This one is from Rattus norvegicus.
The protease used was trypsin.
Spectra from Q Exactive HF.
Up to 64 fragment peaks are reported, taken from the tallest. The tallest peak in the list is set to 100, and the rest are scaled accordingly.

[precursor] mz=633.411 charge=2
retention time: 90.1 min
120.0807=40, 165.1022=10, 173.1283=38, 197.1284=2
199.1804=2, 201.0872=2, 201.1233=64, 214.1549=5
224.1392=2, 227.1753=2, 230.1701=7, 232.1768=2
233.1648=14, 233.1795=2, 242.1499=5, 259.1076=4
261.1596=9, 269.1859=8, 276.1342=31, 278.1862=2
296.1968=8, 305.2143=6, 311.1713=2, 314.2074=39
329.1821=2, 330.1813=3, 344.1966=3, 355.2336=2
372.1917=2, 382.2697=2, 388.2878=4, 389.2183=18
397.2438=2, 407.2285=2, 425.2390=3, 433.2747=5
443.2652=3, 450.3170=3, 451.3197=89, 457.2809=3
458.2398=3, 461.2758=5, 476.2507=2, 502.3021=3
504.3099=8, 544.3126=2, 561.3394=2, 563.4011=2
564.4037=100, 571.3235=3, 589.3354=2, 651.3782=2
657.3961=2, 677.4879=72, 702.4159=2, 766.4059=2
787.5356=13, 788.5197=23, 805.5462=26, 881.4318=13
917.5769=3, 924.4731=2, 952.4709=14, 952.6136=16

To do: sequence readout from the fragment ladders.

Precursor (2+) at m/z 633.411: neutral mass 1264.807 Da.

y ladder as read from the C-terminus, with water plus a proton (19.018) as the base:
y1 451.3197: +432.3019 = K(+304.21)
y2 564.4037: +113.0840 = L/I
y3 677.4879: +113.0842 = L/I
y4 805.5462: +128.0583 = Q
y5 952.6136: +147.0674 = F
Beyond the last y ion, up to the whole peptide (MH+): 313.20 = a gap (residues unknown)

b ions: N-terminus first, starting mass one proton (1.007):
b2 201.1233: +200.1160 = a gap, perhaps L/I + S, or T + V
b3 314.2074: +113.0841 = L/I
b4 461.2758: +147.0684 = F
b5 589.3354: +128.0596 = Q
b6 702.4159: +113.0805 = L/I
Taking water and the last b ion from MH+ leaves 545.39 = a gap, perhaps K(+304.21) + L/I

Putting the steps together: [200.1160 Da]LFQLLK(+304.21). This is not a full sequence. L = Leu or Ile.

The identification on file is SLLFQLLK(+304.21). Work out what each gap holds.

SL weighs 200.116, for the gap of 200.1160.
Peptide mass: 1264.808 Da (calculated).

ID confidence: 99%
Peak assignments: 120.0807 imm. F, 173.1283 a2, 199.1804 int. LL-CO, 201.1233 b2, 214.1549 int. QL-CO, 227.1753 int. LL, 233.1648 int. LF-CO, 242.1499 int. QL, 261.1596 int. LF, 276.1342 int. FQ, 296.1968 b3-H2O, 305.2143 cleaved tag, 314.2074 b3, 355.2336 int. QLL, 389.2183 int. LFQ, 443.2652 b4-H2O, 451.3197 y1, 461.2758 b4, 502.3021 int. LLFQ, 561.3394 a5, 564.4037 y2, 571.3235 b5-H2O, 589.3354 b5, 677.4879 y3, 702.4159 b6, 787.5356 y4-H2O, 788.5197 y4-NH3, 805.5462 y4, 952.6136 y5